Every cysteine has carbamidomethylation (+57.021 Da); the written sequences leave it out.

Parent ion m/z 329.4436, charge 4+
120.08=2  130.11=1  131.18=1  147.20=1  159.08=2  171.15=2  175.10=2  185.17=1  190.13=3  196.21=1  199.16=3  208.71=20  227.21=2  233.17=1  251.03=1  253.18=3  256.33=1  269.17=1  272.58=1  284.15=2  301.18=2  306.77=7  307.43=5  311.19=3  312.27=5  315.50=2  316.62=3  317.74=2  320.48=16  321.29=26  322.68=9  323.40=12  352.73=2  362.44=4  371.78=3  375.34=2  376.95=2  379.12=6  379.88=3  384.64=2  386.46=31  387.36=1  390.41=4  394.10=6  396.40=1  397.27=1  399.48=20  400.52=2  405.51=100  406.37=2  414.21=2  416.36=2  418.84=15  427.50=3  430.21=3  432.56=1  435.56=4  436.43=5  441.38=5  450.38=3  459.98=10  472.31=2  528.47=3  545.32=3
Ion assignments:
| m/z | ion |
|---|---|
| 159.08 | b(2) |
| 208.71 | y(3)++ |
| 386.46 | y(6)++ or y(9)+++ |
| 405.51 | y(10)+++ |
| 459.98 | y(7)++ |
| 545.32 | y(4) |
Assignment: TGTHFILELRK
Confidence in the match: confident
Chemical formula: C60H99N17O16; Backbone bonds with an ion: 5 of 10; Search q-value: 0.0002; Observed mass: 1313.745 Da; Residues whose order the peaks leave open: T3-H4, F5-L7, L9-K11

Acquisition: The sample was prepared from Magallana gigas. Conditions of this sample: material: gill mitochondria; extract: phosphoprotein-enriched mitochondrial proteins. Enzyme: trypsin. Fragments were measured at unit resolution, so match them within 0.5 m/z.